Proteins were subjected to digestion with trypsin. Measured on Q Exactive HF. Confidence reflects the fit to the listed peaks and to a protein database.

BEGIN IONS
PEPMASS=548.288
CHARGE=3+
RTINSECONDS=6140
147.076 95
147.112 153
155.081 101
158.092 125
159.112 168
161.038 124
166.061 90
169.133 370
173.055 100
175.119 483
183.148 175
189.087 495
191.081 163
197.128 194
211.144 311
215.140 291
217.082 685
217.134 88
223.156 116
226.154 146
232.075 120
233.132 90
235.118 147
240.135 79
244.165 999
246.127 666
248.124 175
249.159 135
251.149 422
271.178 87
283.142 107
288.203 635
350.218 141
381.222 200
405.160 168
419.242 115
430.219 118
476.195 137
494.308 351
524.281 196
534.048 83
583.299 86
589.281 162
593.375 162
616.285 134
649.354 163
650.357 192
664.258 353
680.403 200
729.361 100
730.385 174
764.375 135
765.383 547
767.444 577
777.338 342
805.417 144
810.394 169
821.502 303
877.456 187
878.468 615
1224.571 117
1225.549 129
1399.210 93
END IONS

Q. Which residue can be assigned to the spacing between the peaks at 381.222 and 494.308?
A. A gap of 113.086 fits leucine or isoleucine (L/I), residue mass 113.084.

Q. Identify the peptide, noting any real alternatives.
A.
  LPFC[Carbamidomethyl]AMGVSSVIHPK, probability 0.99

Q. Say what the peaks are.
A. y1 (147.112), y2 (244.165), y3 (381.222), y4 (494.308), y5 (593.375), y6 (680.403), y7 (767.444), y14²⁺ (765.383), b2 (211.144), b5 (589.281), b7 (777.338), y2-H2O (226.154), a2 (183.148), internal VIH (350.218), internal PFC[Carbamidomethyl] (405.160), internal PFC[Carbamidomethyl]A (476.195), internal PFC[Carbamidomethyl]AMG (664.258)

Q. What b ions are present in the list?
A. b2, b5 and b7.

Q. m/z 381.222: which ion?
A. Ion: y3. m/z: 381.222. Corresponds to the last 3 residues (HPK), charge 1+.

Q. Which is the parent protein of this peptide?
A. Oxygen-dependent coproporphyrinogen-III oxidase, mitochondrial (CPOX, P36551), residues 236 to 250.

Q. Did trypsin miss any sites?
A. Missed cleavages: none.